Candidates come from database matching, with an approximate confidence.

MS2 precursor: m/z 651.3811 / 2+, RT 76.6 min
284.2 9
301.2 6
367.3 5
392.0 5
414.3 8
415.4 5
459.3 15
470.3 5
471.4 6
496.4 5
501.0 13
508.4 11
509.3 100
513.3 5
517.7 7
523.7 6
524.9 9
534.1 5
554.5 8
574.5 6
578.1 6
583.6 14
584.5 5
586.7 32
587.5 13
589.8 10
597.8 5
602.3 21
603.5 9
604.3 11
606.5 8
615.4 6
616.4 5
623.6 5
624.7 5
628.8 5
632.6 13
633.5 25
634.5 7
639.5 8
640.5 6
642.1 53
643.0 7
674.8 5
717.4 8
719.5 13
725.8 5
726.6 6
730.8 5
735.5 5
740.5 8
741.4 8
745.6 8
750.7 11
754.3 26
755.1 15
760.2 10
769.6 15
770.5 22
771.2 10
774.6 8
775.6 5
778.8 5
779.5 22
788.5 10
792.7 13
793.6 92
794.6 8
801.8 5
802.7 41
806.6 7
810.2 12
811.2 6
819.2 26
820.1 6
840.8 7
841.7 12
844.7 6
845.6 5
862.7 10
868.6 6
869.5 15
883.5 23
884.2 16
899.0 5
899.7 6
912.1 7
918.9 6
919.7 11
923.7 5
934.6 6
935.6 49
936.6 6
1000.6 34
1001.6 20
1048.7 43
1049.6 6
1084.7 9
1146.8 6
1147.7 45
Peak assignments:
y3 +LVK(+8): 367.3
y4 +E: 496.4
y7 +PLS: 793.6
b4: 509.3
b5 +P: 606.5
b6 +L: 719.5
b7 +S: 806.6
b8 +E: 935.6
b9 +L: 1048.7
b10 +V: 1147.7
b7-H2O: 788.5
precursor-H2O 2+: 642.1
y7 isotope: 794.6
b8 isotope: 936.6
b9 isotope: 1049.6
Call: R(+10)VQDPLSELVK(+8)
Estimated probability: 99%
Other possibilities: none in contention
Matched intensity: 34% | Cleavages seen: 7 of 10 | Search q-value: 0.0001 | Protein match: S1 RNA binding domain protein (NWMN_1969, A0A0H3KHW5) | Species: Staphylococcus aureus | Order not fixed by the main ion series: R1-D4

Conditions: This one is from Staphylococcus aureus subsp. aureus str. Newman. Digestion protease: trypsin. Fragmentation | CID. Fragment masses are of low resolution, good to about 0.5 m/z.